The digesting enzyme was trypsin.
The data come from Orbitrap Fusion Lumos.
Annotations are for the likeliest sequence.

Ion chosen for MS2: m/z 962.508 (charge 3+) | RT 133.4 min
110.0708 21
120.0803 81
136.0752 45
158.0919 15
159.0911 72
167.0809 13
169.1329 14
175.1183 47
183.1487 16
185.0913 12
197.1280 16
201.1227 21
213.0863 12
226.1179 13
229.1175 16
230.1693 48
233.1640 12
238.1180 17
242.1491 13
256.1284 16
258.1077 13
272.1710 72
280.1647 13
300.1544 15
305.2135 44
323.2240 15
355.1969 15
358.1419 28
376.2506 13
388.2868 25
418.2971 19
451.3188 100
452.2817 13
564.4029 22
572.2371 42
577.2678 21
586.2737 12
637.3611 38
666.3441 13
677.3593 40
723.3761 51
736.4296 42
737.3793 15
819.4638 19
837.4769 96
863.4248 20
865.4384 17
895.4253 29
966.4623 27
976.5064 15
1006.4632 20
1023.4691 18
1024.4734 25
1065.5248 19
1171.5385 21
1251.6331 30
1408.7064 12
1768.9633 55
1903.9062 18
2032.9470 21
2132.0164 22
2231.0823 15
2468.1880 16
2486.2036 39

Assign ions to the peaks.
120.0803: imm(F)
136.0752: imm(Y)
158.0919: y1-NH3
175.1183: y1
272.1710: y2
300.1544: internal-LAD
305.2135: whole tag
358.1419: internal-PME
452.2817: b1
572.2371: internal-PMEVD
637.3611: b3
677.3593: y5
736.4296: b4
819.4638: b5-H2O
837.4769: b5
863.4248: y7
976.5064: y8
1251.6331: y10
1408.7064: b10

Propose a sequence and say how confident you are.
1) [+304.2071]-FGQVTPMEVDILFQLADLYEPR: very high

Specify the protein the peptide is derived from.
Electrogenic aspartate/glutamate antiporter SLC25A13, mitochondrial (Slc25a13, Q9QXX4), residues 261 to 282.

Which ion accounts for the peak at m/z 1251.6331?
The peak at m/z 1251.6331 is y10: the last 10 residues (FQLADLYEPR), charge 1+.

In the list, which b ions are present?
b1, b3, b4, b5 and b10.